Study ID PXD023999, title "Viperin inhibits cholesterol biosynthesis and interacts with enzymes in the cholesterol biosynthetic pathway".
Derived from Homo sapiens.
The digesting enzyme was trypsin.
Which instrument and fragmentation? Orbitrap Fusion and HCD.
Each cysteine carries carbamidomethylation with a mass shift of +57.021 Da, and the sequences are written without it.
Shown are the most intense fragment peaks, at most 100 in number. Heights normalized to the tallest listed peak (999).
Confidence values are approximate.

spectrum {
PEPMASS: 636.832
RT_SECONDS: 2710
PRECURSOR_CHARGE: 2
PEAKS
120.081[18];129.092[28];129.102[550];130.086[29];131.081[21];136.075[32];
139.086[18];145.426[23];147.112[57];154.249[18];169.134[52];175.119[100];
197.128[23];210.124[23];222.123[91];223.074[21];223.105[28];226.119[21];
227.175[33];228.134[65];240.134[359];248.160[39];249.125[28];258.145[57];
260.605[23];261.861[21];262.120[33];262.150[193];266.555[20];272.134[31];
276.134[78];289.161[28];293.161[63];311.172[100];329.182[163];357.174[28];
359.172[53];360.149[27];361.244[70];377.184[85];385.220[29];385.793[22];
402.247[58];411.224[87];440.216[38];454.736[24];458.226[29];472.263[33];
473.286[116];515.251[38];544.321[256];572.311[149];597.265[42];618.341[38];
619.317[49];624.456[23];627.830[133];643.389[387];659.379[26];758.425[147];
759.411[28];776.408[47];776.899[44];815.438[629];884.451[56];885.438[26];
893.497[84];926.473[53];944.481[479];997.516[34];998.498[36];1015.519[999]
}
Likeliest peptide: EKAEGDVAALNR
Match confidence: 99%
Modified residues: none | Elemental formula: C52H89N17O20 | Share of listed intensity explained: 62% | Bonds covered: 11 of 11 | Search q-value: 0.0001
Peak labels: 1015.519 [y10] | 815.438 [y8] | 944.481 [y9] | 643.389 [y6] | 240.134 [b2-H2O] | 544.321 [y5] | 329.182 [b3] | 572.311 [y11++] | 627.830 [prec-H2O++] | 473.286 [y4] | 175.119 [y1] | 311.172 [b3-H2O] | 228.134 [internal LN] | 402.247 [y3] | 258.145 [b2] | 926.473 [y9-H2O] | 440.216 [b4-H2O] | 515.251 [b5] | 998.498 [y10-NH3] | 997.516 [y10-H2O] | 272.134 [y2-NH3] | 385.220 [y3-NH3] | 458.226 [b4] | 289.161 [y2]